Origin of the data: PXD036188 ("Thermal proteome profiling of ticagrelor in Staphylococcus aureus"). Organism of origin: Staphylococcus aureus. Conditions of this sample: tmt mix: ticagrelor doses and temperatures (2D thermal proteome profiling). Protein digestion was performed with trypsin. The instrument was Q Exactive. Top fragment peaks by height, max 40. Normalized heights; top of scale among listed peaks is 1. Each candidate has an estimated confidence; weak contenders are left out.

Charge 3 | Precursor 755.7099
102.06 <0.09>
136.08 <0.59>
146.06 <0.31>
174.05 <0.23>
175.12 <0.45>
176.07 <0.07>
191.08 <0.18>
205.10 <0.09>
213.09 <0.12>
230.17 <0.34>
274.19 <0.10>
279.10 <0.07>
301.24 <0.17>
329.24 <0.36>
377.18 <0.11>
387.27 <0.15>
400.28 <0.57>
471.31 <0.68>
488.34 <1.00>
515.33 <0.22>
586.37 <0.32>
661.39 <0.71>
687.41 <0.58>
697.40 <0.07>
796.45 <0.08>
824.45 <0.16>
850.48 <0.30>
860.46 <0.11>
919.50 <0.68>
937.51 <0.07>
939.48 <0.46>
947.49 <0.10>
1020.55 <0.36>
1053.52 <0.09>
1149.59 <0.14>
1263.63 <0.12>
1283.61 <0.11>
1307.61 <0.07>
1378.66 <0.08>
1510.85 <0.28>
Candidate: [+229.1629]-VAAWYDNEM[+15.9949]SYTAQLVR isolated at M+3 (probable) / [+229.1629]-VAAW[+15.9949]YDNEMSYTAQLVR isolated at M+3 (outside chance)
Modified residues: a TMT 6/10/11-plex tag on the N-terminus and oxidation on M9
Theoretical neutral mass: 2261.0990 Da
Matched intensity: 60%
Cleavages seen: 11 of 16
Observed mass: 2264.108 Da (M+3 peak)
Interpreted peaks for the first candidate: y8-H2O = 919.50, b3 = 471.31, immonium Y = 136.08, y6 = 687.41, b2 = 400.28, y1 = 175.12, b1 = 329.24, y9-CH4SO = 1020.55, cleaved tag = 230.17, y5 = 586.37, y7 = 850.48, y4 = 515.33, a1 = 301.24, y3 = 387.27, y10-CH4SO = 1149.59, y11-CH4SO = 1263.63, y2 = 274.19, immonium E = 102.06, y12-CH4SO = 1378.66, y8 = 937.51, int(YD) = 279.10